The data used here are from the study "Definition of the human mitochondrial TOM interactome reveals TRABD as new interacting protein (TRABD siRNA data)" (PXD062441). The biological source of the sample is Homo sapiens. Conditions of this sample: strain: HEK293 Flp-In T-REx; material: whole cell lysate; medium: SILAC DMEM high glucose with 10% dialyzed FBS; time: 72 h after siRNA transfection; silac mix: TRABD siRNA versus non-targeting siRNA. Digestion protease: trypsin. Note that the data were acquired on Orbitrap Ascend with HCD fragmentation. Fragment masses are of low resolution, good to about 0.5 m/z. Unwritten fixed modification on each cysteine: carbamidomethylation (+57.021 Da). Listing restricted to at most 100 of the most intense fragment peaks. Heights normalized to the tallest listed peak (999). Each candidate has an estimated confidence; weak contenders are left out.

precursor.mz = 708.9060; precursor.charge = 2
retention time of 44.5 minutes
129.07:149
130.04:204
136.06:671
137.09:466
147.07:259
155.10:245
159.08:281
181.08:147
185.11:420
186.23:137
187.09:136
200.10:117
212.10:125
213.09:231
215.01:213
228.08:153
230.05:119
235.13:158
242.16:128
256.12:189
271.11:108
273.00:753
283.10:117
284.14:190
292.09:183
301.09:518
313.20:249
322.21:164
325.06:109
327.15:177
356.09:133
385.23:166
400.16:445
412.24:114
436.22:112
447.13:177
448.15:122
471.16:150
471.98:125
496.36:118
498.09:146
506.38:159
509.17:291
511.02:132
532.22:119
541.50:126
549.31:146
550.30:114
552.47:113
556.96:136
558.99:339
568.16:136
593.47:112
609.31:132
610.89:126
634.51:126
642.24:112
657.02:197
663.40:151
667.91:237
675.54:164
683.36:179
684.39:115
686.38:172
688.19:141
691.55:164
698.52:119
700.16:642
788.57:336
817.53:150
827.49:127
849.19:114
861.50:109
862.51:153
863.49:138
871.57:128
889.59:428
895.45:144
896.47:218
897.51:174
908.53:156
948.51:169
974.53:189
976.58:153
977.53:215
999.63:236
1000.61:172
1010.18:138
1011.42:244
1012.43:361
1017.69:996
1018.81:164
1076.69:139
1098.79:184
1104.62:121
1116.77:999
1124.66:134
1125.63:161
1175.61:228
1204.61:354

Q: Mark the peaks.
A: 155.10 -> y1 +K[+8.0142], 313.20 -> y3 +SA, 412.24 -> y4 +V, 675.54 -> y6 +R[+10.0083]P, 788.57 -> y7 +L, 889.59 -> y8 +T, 1017.69 -> y9 +Q, 1116.77 -> y10 +V, 558.99 -> y10^2+, 301.09 -> b2 +NW, 400.16 -> b3 +V, 908.53 -> b7, 1104.62 -> b9 +PV, 871.57 -> y8-H2O, 999.63 -> y9-H2O, 283.10 -> b2-H2O, 284.14 -> b2-NH3, 273.00 -> a2, 700.16 -> precursor-H2O^2+, 159.08 -> imm W, 1018.81 -> y9 M+1

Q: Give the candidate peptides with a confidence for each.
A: NWVQTLR[+10.0083]PVSAK[+8.0142], fairly high, 95%

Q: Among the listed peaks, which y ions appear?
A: y1, y3, y4, y6, y7, y8, y9 and y10.